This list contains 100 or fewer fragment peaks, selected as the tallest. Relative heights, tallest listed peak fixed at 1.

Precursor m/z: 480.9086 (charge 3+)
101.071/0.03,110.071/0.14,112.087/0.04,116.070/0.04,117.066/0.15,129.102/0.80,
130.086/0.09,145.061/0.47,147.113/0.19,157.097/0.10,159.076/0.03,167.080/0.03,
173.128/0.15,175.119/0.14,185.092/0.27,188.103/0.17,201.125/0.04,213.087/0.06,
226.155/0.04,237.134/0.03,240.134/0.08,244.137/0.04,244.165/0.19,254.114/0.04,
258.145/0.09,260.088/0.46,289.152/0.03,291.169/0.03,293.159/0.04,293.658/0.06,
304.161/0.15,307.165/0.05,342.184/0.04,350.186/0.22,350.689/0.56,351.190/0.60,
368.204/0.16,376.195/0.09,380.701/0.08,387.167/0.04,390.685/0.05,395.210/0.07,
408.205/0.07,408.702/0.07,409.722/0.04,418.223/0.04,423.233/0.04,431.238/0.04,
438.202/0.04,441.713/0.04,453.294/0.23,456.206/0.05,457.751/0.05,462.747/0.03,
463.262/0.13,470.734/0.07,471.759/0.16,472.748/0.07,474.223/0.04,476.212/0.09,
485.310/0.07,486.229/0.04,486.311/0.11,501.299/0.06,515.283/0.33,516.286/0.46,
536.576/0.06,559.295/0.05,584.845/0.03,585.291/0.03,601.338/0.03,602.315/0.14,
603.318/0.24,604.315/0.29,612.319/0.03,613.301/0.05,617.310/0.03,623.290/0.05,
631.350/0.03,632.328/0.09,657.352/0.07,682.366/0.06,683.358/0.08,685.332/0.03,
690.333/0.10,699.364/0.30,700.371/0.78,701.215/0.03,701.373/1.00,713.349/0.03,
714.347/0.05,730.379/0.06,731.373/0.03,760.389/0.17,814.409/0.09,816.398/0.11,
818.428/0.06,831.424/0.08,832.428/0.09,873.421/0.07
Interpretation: RDDVHKMAQANR - 90%
PTMs: none
Chemical formula: C57H97N23O19S
Precursor mass error: -0.8 ppm
Backbone bonds with an ion: 7 of 11
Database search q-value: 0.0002
Fragment ions:
101.071 → Imm-Q
110.071 → Imm-H
112.087 → Imm-R-NH3
175.119 → y1
244.137 → a2
376.195 → b6^2
387.167 → b3
409.722 → y7^2
441.713 → b7^2
486.229 → b4
559.295 → y5
585.291 → y10^2
623.290 → b5
690.333 → y6
818.428 → y7
Another precursor seems to contribute: SGDPSPSSPK [z=2] - b2 145.061, y1 147.113, y2 244.165, b3 260.088, y5 515.283, y6 602.315, y7 699.364

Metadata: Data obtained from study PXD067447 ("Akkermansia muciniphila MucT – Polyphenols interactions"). Taxon: Akkermansia muciniphila ATCC BAA-835. Experimental condition: strain: MucT (ATCC BAA-835); material: cells; medium: basal medium; treatment: vehicle control; time: 12 h. The protease used was trypsin. Which instrument and fragmentation? Orbitrap Exploris 480 and HCD.